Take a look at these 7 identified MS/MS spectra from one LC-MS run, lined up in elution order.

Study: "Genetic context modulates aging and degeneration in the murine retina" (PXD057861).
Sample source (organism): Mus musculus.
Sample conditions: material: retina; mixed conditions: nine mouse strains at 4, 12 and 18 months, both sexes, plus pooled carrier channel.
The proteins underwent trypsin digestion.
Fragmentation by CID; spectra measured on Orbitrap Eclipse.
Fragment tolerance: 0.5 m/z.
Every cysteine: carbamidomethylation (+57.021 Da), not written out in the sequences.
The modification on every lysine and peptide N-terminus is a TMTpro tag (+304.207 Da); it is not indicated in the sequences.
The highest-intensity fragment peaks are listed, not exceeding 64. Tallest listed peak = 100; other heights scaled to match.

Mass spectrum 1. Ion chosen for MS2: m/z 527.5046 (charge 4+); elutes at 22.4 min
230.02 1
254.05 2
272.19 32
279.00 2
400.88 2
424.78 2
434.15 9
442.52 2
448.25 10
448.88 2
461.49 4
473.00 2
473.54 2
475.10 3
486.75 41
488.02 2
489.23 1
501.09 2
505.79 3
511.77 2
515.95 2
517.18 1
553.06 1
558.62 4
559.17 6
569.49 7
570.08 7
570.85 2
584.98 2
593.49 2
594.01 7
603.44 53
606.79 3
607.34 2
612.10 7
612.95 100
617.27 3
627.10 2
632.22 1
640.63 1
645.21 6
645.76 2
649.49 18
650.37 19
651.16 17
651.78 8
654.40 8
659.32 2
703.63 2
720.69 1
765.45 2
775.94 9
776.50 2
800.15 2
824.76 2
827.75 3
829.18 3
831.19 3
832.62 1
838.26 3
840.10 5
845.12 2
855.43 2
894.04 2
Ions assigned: [(272.19, "y2 +PR"), (594.01, "y9++"), (448.25, "y10+++ +R"), (486.75, "y11+++ +D"), (434.15, "b1 +E"), (650.37, "b3 +SE"), (775.94, "b10++"), (612.95, "b12+++ +RE")]
Sequence: ESEDREQEQDREPR
Assignment confidence: 98%
Mods: only the fixed ones
Molecular formula: C77[13C]7H136N26[15N]2O35
Explained intensity: 49%
Bonds covered: 6 of 13
Protein match: Pre-mRNA-processing factor 40 homolog B (Prpf40b, Q80W14)

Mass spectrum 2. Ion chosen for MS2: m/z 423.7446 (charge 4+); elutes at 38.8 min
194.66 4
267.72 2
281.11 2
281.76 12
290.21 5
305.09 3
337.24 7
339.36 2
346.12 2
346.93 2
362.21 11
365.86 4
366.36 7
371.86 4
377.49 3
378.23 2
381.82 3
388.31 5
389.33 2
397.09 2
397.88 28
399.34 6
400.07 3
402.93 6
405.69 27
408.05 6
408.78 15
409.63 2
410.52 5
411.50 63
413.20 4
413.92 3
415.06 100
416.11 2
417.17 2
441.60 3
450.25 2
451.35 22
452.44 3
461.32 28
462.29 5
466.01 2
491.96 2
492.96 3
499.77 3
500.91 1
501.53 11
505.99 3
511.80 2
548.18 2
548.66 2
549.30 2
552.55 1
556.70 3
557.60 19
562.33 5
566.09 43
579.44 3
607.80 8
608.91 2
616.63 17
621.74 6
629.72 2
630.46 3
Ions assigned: [(451.35, "y1 +K"), (579.44, "y2 +Q"), (501.53, "y6++"), (566.09, "y7++ +E"), (616.63, "y8++ +T"), (411.50, "y8+++"), (362.21, "b1 +G"), (461.32, "b2 +V"), (557.60, "b8++"), (452.44, "y1 iso1"), (462.29, "b2 iso1")]
Sequence: GVTEAHVDQK
Assignment confidence: 99%
Mods: only the fixed ones
Molecular formula: C61[13C]14H124N16[15N]4O23
Explained intensity: 40%
Bonds covered: 6 of 9
Protein match: Glutamine amidotransferase-like class 1 domain-containing protein 3, mitochondrial (Gatd3, Q9D172)

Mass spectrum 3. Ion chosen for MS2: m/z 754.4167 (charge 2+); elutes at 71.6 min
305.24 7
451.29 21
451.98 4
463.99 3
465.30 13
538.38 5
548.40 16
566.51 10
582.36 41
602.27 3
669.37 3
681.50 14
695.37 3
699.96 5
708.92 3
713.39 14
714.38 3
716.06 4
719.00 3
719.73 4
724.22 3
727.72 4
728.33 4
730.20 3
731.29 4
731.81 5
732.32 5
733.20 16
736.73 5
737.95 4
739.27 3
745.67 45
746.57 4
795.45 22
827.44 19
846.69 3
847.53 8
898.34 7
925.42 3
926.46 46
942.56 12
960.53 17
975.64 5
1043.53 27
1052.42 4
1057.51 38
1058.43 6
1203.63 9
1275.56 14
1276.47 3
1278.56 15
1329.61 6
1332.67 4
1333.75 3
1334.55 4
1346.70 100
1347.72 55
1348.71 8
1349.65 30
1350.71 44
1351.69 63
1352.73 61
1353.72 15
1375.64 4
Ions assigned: [(451.29, "y1 +K"), (582.36, "y2 +M"), (681.50, "y3 +V"), (795.45, "y4 +N"), (942.56, "y5 +F"), (1043.53, "y6 +T"), (465.30, "b1 +C"), (713.39, "b3 +TF"), (827.44, "b4 +N"), (926.46, "b5 +V"), (1057.51, "b6 +M"), (925.42, "y5-NH3"), (548.40, "b2-H2O"), (695.37, "b3-H2O"), (538.38, "a2"), (745.67, "precursor-H2O++"), (714.38, "b3 iso1"), (1058.43, "b6 iso1")]
Sequence: CTFNVMK
Assignment confidence: 99%
Mods: only the fixed ones
Molecular formula: C54[13C]14H112N12[15N]4O17S2
Explained intensity: 37%
Bonds covered: 6 of 6
Protein match: Rod cGMP-specific 3',5'-cyclic phosphodiesterase subunit alpha (Pde6a, P27664)

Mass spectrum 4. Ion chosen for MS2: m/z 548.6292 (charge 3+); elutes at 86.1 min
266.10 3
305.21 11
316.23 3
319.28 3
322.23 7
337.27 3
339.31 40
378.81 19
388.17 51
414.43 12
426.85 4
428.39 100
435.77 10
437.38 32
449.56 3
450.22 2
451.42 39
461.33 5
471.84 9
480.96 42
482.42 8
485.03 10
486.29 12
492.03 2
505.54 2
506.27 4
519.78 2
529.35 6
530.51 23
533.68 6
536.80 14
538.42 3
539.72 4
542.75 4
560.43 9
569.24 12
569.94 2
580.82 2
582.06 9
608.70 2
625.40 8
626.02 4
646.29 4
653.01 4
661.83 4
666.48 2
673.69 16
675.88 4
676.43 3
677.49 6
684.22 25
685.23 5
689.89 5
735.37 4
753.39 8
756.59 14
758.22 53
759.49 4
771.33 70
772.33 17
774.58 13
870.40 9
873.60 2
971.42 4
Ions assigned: [(322.23, "y2 +FR"), (569.24, "y4 +SC"), (684.22, "y5 +D"), (771.33, "y6 +S"), (870.40, "y7 +V"), (435.77, "y7++"), (971.42, "y8 +T"), (486.29, "y8++"), (461.33, "b2 +VG"), (560.43, "b3 +V"), (774.58, "b5 +LT"), (873.60, "b6 +V"), (437.38, "b6++"), (480.96, "b7++ +S"), (538.42, "b8++ +D"), (582.06, "b9++ +S"), (661.83, "b10++ +C"), (735.37, "b11++ +F"), (305.21, "y2-NH3"), (756.59, "b5-H2O"), (428.39, "b6-H2O++"), (471.84, "b7-H2O++"), (529.35, "b8-H2O++"), (685.23, "y5 iso1"), (772.33, "y6 iso1")]
Sequence: VGVLTVSDSCFR
Assignment confidence: 99%
Mods: only the fixed ones
Molecular formula: C65[13C]7H119N17[15N]2O22S
Explained intensity: 53%
Bonds covered: 10 of 11
Protein match: Gephyrin (Gphn, Q8BUV3)

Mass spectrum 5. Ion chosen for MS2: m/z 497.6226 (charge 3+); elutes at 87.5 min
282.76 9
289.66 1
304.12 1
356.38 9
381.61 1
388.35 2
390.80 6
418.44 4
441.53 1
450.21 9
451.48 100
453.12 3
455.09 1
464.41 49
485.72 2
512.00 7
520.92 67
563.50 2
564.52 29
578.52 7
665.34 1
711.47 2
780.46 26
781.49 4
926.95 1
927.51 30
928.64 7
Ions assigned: [(451.48, "y1 +K"), (564.52, "y2 +L"), (282.76, "y2++"), (356.38, "y3++ +F"), (418.44, "b1 +L"), (578.52, "b2 +C"), (780.46, "b4 +SD"), (390.80, "b4++"), (927.51, "b5 +F"), (464.41, "b5++"), (520.92, "b6++ +L"), (512.00, "b6-H2O++"), (781.49, "b4 iso1"), (928.64, "b5 iso1")]
Sequence: LCSDFLK
Assignment confidence: 99%
Mods: only the fixed ones
Molecular formula: C55[13C]14H113N11[15N]4O18S
Explained intensity: 93%
Bonds covered: 5 of 6

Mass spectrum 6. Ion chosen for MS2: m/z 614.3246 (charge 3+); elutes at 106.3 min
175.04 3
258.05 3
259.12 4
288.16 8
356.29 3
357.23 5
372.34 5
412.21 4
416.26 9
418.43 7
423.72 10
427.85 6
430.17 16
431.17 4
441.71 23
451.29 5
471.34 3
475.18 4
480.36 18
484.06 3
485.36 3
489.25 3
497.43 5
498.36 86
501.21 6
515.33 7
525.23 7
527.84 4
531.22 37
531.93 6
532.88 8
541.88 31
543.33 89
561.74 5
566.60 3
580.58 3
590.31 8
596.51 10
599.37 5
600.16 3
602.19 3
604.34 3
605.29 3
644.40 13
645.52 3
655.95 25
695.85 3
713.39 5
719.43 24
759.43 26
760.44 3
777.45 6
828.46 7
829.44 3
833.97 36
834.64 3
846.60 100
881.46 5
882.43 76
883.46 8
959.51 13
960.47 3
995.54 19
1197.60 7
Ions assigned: [(175.04, "y1 +R"), (288.16, "y2 +L"), (416.26, "y3 +Q"), (531.22, "y4 +D"), (644.40, "y5 +L"), (759.43, "y6 +D"), (846.60, "y7 +S"), (423.72, "y7++"), (959.51, "y8 +I"), (480.36, "y8++"), (561.74, "y9++ +Y"), (418.43, "b1 +I"), (604.34, "b3 +GE"), (719.43, "b4 +D"), (882.43, "b5 +Y"), (441.71, "b5++"), (995.54, "b6 +I"), (498.36, "b6++"), (541.88, "b7++ +S"), (1197.60, "b8 +D"), (599.37, "b8++"), (655.95, "b9++ +L"), (713.39, "b10++ +D"), (777.45, "b11++ +Q"), (833.97, "b12++ +L"), (828.46, "y7-H2O"), (489.25, "b6-H2O++"), (590.31, "b8-H2O++"), (645.52, "y5 iso1"), (760.44, "y6 iso1"), (883.46, "b5 iso1"), (960.47, "y8 iso1")]
Sequence: IGEDYISDLDQLR
Assignment confidence: 99%
Mods: only the fixed ones
Molecular formula: C74[13C]7H130N18[15N]2O28
Explained intensity: 73%
Bonds covered: 11 of 12
Protein match: Glycogen phosphorylase, muscle form (Pygm, Q9WUB3)

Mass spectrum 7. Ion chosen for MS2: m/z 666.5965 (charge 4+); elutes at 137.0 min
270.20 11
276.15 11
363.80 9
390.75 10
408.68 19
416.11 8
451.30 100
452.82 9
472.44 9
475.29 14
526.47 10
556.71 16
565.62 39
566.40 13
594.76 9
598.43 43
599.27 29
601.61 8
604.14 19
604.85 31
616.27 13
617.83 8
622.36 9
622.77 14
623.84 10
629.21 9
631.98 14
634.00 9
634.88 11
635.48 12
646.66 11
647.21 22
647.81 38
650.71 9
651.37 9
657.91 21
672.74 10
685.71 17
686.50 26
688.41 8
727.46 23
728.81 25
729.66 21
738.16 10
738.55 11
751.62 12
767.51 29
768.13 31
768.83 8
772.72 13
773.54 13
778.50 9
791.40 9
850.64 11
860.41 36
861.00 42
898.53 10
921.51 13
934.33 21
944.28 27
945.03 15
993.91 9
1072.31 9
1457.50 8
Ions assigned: [(451.30, "y1 +K"), (598.43, "y2 +F"), (363.80, "y3++ +Q"), (604.85, "y8++"), (767.51, "y10++ +YY"), (860.41, "y11++ +W"), (944.28, "b5"), (728.81, "b8++ +WYY"), (898.53, "b11++ +PEL"), (934.33, "b12++ +A"), (651.37, "b3-H2O")]
Sequence: FGCFQWYYPELAAQFK
Assignment confidence: 90%
Mods: only the fixed ones
Molecular formula: C117[13C]14H181N23[15N]4O30S
Explained intensity: 31%
Bonds covered: 8 of 15
Protein match: Protein XRP2 (Rp2, Q9EPK2)